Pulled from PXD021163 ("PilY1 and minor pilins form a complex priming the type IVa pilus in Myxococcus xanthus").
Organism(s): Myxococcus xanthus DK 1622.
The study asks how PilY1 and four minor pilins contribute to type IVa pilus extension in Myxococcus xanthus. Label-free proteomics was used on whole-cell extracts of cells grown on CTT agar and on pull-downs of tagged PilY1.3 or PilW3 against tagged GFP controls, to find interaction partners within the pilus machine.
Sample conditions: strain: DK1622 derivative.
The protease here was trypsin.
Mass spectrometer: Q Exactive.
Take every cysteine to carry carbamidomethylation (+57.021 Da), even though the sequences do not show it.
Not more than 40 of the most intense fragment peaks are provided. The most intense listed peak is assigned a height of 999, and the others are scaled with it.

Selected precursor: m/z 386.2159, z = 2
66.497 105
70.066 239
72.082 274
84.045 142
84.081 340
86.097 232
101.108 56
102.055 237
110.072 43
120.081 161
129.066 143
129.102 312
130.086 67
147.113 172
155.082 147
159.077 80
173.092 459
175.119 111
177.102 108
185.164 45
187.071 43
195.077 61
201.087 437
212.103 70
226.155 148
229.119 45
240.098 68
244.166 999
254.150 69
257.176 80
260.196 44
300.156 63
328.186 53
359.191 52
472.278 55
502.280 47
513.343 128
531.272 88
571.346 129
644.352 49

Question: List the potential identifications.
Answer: AEVIDPK
Conf.: 99%

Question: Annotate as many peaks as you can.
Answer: 244.166 = y2 | 173.092 = a2 | 201.087 = b2 | 84.081 = immonium K-NH3 | 129.102 = y1-H2O | 72.082 = immonium V | 70.066 = immonium P | 102.055 = immonium E | 86.097 = immonium L/I | 147.113 = y1 | 226.155 = y2-H2O | 84.045 = immonium E-H2O | 571.346 = y5 | 130.086 = y1-NH3 | 300.156 = b3 | 101.108 = immonium K | 472.278 = y4 | 328.186 = internal-VID | 359.191 = y3 | 229.119 = internal-EV

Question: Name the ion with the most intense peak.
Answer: You are looking at y2 at m/z 244.166, which corresponds to the last 2 residues (PK), charge 1+.

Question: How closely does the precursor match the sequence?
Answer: theoretical_mz=386.2160; error=-0.2 ppm.

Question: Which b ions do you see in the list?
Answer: b2 and b3.

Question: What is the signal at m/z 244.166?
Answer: m/z 244.166 = y2; the last 2 residues (PK), charge 1+.